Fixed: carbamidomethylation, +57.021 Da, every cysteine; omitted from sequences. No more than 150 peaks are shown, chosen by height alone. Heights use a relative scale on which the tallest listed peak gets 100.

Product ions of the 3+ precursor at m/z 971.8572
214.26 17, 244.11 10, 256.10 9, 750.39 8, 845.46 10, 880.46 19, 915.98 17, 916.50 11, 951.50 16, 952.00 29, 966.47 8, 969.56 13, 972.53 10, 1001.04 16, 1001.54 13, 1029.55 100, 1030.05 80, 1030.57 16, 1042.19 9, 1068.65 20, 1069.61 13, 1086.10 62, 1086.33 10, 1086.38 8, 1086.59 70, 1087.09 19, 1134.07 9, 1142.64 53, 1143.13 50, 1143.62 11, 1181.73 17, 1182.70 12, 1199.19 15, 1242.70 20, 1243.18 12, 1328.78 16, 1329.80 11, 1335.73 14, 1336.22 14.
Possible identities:
1) GWGESIIIGVAAAGQEISTRPFQLVTGR	0.90
Chemical formula: C130H209N37O39 | Mass error: -0.4 ppm | Matched intensity: 62% | From protein: S-(hydroxymethyl)glutathione dehydrogenase (ASPBRDRAFT_33715, A0A1L9U8G9) | Observed mass: 2912.550 Da
Peak assignments:
ion	m/z
b2	244.11
y16^2	880.46
y17^2	915.98
y18^2	951.50
y18^2 isotope	952.00
y19^2	1001.04
y19^2 isotope	1001.54
y20^2	1029.55
y20^2 isotope	1030.05
y21^2	1086.10
y22^2	1142.64
y22^2 isotope	1143.13
y22^2 2nd isotope	1143.62
y23^2	1199.19
y24^2	1242.70
y26^2	1335.73
y26^2 isotope	1336.22

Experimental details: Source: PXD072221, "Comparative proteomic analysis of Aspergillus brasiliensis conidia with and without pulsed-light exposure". The biological source of the sample is Aspergillus brasiliensis CBS 101740. The sample: strain: CBS 101740; material: conidia; treatment: untreated control; dose: 0 J/cm2. Proteolytic enzyme: trypsin. Acquisition instrument: Q Exactive HF.